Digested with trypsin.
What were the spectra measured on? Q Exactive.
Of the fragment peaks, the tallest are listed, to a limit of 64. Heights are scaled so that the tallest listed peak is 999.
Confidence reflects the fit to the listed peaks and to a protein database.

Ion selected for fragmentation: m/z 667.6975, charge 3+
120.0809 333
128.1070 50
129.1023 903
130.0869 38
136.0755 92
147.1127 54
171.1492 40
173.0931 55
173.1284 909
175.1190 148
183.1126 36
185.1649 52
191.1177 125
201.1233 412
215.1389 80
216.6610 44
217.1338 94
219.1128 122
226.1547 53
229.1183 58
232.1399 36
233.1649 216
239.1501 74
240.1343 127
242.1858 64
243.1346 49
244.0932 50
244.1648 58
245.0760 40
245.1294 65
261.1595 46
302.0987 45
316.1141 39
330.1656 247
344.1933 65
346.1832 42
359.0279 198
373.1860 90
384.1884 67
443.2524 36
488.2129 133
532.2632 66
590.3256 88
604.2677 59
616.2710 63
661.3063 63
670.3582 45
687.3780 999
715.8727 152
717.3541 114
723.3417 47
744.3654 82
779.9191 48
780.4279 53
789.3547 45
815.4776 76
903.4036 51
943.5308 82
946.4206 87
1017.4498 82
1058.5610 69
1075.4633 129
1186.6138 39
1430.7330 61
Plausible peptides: {"TVELKPFQDQKPGTSGLR": "99%"}
PTMs: none; Chemical formula: C88H145N25O28; Monoisotopic mass: 2000.0691 Da; Mass error: +0.8 ppm; Matched intensity: 58%; Protein: Phosphoglucomutase (AA0117_g12174, A0A177DAP4); Residues: 5-22; Observed mass: 2000.071 Da
Identified fragments: 175.1190 y_1, 590.3256 y_6, 687.3780 y_7, 344.1933 y_7^2, 1430.7330 y_13, 715.8727 y_13^2, 779.9191 y_14^2, 201.1233 b_2, 330.1656 b_3, 443.2524 b_4, 943.5308 b_8, 1058.5610 b_9, 1186.6138 b_10, 670.3582 y_7-NH3, 183.1126 b_2-H2O, 173.1284 a_2, 215.1389 internal EL-CO, 217.1338 internal PF-CO, 226.1547 internal KP, 229.1183 internal VE, 242.1858 internal LK, 243.1346 internal EL, 244.0932 internal QD, 245.1294 internal PF, 373.1860 internal PFQ, 488.2129 internal PFQD, 616.2710 internal PFQDQ, 744.3654 internal PFQDQK, 120.0809 Imm-F, 780.4279 y_14^2 M+1